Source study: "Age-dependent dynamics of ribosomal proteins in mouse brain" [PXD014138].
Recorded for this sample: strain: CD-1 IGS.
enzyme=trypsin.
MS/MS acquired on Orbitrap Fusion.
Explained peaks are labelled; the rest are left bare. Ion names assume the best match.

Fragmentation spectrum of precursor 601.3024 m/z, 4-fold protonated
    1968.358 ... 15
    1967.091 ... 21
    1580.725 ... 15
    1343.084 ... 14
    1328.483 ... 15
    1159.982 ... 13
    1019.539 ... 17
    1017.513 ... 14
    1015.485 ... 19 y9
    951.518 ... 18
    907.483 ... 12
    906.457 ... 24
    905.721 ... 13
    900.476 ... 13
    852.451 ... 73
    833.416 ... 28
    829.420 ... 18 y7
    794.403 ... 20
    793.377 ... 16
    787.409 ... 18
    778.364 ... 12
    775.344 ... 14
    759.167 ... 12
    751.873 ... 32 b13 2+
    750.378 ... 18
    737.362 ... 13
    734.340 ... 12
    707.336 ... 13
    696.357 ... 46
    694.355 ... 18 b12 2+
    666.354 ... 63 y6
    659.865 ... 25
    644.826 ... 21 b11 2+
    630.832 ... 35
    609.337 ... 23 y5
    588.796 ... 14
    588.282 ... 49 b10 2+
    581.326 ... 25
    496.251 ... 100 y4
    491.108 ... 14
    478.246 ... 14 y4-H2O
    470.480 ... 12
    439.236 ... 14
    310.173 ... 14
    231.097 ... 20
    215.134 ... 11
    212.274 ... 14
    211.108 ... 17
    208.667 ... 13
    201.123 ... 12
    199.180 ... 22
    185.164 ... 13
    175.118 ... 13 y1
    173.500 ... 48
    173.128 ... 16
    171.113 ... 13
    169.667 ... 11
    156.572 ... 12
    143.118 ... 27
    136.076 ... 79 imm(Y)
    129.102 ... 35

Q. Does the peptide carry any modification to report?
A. No modification to report.

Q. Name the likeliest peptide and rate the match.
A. TNKFTHGFQNIVDAYGIGTYR - 99%

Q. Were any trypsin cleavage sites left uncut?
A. The chain stayed uncut after K3, which makes 1.

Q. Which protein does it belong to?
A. V-type proton ATPase 116 kDa subunit a 1 (Atp6v0a1, Q9Z1G4), residues 374 to 394.

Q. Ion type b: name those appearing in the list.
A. b10, b11, b12 and b13.